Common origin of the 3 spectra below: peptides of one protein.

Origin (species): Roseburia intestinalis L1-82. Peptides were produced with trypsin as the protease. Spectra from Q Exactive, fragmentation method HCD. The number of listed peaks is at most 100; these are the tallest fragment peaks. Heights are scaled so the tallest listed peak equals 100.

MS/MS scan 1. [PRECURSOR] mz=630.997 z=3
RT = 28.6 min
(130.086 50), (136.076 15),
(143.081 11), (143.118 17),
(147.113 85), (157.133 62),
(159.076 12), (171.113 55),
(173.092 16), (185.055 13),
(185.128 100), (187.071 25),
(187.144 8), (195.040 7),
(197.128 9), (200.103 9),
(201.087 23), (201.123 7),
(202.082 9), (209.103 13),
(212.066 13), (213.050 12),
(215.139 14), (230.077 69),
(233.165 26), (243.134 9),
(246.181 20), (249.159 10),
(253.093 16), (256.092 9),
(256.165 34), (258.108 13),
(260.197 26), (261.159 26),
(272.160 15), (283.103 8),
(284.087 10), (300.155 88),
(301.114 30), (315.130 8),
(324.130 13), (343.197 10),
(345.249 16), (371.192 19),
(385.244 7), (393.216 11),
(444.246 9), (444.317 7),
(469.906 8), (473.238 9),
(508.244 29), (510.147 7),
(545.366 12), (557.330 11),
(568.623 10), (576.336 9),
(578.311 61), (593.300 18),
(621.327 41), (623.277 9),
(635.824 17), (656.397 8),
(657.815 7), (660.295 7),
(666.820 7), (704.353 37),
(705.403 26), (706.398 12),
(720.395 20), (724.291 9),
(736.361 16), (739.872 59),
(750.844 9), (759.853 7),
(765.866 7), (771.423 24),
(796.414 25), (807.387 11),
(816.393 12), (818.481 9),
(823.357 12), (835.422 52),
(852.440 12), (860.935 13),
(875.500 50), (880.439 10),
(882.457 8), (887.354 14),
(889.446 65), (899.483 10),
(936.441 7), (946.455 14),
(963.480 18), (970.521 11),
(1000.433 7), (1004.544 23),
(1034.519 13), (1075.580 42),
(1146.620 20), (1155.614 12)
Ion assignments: 147.113 y1, 260.197 y2, 576.336 y6, 852.440 y8, 1155.614 y10, 578.311 y10^2, 635.824 y11^2, 704.353 y12^2, 739.872 y13^2, 796.414 y14^2, 860.935 y15^2, 889.446 y16^2, 593.300 y16^3, 171.113 b2, 300.155 b3, 736.361 b7, 765.866 b14^2, 816.393 b15^2, 130.086 y1-NH3, 201.123 y4-NH3^2, 835.422 y8-NH3, 880.439 y16-H2O^2, 807.387 b15-H2O^2, 143.118 a2, 272.160 a3, 324.130 int. AHD, 371.192 int. GEIA
Candidate peptides:
- IGEIAHDFRFEASGTLK (near certain)

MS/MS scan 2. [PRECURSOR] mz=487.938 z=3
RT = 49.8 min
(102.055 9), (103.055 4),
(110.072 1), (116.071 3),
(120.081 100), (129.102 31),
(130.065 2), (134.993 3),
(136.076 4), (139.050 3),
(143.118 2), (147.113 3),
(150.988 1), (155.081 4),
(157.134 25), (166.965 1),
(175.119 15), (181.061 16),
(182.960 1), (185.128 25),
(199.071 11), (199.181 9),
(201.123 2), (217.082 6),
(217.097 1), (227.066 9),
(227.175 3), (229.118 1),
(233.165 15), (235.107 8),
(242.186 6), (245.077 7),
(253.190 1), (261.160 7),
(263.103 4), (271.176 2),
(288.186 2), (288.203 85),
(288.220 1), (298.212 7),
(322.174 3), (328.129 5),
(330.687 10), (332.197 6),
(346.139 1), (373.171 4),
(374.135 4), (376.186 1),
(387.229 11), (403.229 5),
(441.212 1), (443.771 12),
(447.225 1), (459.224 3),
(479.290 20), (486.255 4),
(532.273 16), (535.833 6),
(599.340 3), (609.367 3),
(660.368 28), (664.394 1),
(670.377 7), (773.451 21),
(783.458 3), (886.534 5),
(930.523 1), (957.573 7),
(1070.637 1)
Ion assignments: 175.119 y1, 288.203 y2, 403.229 y3, 532.273 y4, 660.368 y5, 330.687 y5^2, 773.451 y6, 387.229 y6^2, 886.534 y7, 443.771 y7^2, 957.573 y8, 479.290 y8^2, 535.833 y9^2, 609.367 y10^2, 245.077 b2, 930.523 b8, 271.176 y2-NH3, 322.174 y5-NH3^2, 227.066 b2-H2O, 374.135 b3-H2O, 102.055 a1, 217.082 a2, 157.134 int. LA-CO, 185.128 int. LA, 199.181 int. LL-CO, 201.123 int. DI-CO, 227.175 int. LL, 229.118 int. DI, 233.165 int. FL-CO, 235.107 int. DF-CO, 242.186 int. LK, 261.160 int. FL, 263.103 int. DF, 298.212 int. LAL, 332.197 int. FLA, 373.171 int. KED, 376.186 int. DFL, 447.225 int. DFLA, 486.255 int. LKED, 120.081 F immonium
Candidate peptides:
- EDFLALLKEDIR (near certain)

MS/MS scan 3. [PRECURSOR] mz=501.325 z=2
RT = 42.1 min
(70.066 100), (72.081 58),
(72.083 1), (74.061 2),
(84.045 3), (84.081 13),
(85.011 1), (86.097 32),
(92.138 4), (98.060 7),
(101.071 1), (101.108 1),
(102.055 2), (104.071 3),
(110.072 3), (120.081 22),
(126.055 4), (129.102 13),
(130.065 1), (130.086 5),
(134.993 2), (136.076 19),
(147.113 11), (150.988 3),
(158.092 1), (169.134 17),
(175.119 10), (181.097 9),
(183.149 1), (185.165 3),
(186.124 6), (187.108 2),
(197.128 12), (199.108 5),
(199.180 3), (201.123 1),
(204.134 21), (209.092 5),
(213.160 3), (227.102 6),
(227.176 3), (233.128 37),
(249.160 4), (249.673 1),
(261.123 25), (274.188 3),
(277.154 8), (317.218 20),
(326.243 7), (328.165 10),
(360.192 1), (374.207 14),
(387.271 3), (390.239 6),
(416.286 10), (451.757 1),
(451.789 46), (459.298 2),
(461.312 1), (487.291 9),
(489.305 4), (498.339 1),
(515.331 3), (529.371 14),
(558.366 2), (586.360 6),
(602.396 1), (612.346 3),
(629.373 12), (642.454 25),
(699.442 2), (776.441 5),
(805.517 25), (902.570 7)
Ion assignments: 147.113 y1, 204.134 y2, 317.218 y3, 416.286 y4, 529.371 y5, 642.454 y6, 805.517 y7, 902.570 y8, 451.789 y8^2, 197.128 b2, 360.192 b3, 586.360 b5, 129.102 y1-H2O, 130.086 y1-NH3, 186.124 y2-H2O, 187.108 y2-NH3, 169.134 a2, 558.366 a5, 185.165 int. LV-CO, 199.180 int. LL-CO, 213.160 int. LV, 227.176 int. LL, 233.128 int. PY-CO, 249.160 int. YL-CO, 261.123 int. PY, 277.154 int. YL, 326.243 int. LLV, 374.207 int. PYL, 390.239 int. YLL, 487.291 int. PYLL, 489.305 int. YLLV, 699.442 int. PYLLVL, 70.066 P immonium, 72.081 V immonium, 84.081 K-NH3 immonium, 86.097 L/I immonium, 101.108 K immonium, 136.076 Y immonium
Candidate peptides:
- VPYLLVLGK (near certain)

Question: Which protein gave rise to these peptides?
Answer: Threonine--tRNA ligase (thrS, C7G5W0).

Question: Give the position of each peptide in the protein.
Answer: IGEIAHDFRFEASGTLK (296-312), VPYLLVLGK (538-546), EDFLALLKEDIR (570-581).

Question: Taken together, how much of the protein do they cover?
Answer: 6% coverage, from 38 of 591 residues.